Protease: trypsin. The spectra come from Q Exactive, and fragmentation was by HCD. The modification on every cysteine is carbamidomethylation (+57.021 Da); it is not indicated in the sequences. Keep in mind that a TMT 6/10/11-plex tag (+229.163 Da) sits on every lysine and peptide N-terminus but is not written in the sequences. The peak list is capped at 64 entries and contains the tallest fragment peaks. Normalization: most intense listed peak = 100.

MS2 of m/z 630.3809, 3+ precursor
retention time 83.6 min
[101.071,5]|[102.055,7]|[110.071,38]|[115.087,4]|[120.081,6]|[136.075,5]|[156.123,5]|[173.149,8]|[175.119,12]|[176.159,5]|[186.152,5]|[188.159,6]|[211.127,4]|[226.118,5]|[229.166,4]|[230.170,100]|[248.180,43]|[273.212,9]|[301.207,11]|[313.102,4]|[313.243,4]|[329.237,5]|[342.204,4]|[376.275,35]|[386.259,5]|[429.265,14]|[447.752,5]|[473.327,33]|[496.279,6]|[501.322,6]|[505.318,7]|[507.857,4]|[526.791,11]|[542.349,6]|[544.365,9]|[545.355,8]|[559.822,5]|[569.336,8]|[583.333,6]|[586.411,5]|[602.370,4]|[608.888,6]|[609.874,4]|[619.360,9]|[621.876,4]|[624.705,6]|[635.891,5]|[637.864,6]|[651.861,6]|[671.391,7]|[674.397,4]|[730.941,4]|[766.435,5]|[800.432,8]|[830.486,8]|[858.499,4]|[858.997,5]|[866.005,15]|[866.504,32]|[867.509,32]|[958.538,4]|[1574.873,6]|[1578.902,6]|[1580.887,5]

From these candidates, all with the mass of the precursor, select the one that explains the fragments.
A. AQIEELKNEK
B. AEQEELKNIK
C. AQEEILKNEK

Answer: A

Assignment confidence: 99%
Fragment ions: 101.07 [Imm-Q] | 102.06 [Imm-E] | 230.17 [intact tag] | 273.21 [a1] | 301.21 [b1] | 376.28 [y1] | 429.27 [b2] | 505.32 [y2] | 542.35 [b3] | 545.36 [y5++] | 609.87 [y6++] | 619.36 [y3] | 624.71 [precursor-NH3+++] | 635.89 [b7++] | 671.39 [b4] | 674.40 [y7++] | 730.94 [y8++] | 800.43 [b5]